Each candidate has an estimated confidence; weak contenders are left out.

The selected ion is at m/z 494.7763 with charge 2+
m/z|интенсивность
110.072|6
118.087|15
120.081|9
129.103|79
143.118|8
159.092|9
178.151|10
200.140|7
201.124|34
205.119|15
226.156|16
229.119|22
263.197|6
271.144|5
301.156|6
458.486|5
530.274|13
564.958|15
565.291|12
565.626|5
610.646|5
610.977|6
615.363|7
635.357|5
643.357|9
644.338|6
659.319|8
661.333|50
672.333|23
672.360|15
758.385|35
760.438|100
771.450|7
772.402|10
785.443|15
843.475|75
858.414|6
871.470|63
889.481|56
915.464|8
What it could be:
  VEFREPLV: 0.99
Formula: C46H73N11O13
Error: -0.9 ppm
Matched intensity: 59%
Bonds covered: 5 of 7
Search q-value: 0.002
From protein: Centrosome-associated protein 350 (CEP350, Q5VT06)
Annotation:
| m/z | ion |
|---|---|
| 760.438 | y6+ |
| 843.475 | a7+ |
| 871.470 | b7+ |
| 889.481 | y7+ |
| 661.333 | b5+ |
| 758.385 | b6+ |
| 201.124 | a2+ |
| 229.119 | b2+ |
| 118.087 | y1+ |
| 530.274 | FREP internal |
| 120.081 | immonium F |

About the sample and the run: Biological source: Homo sapiens. Sample details: strain: ECN90 beta-cell line; material: pancreatic beta cells; treatment: interferon-alpha; fraction: odd HPLC fractions pool. Digestion: none; peptides measured without protease treatment. Spectrometer: Q Exactive HF.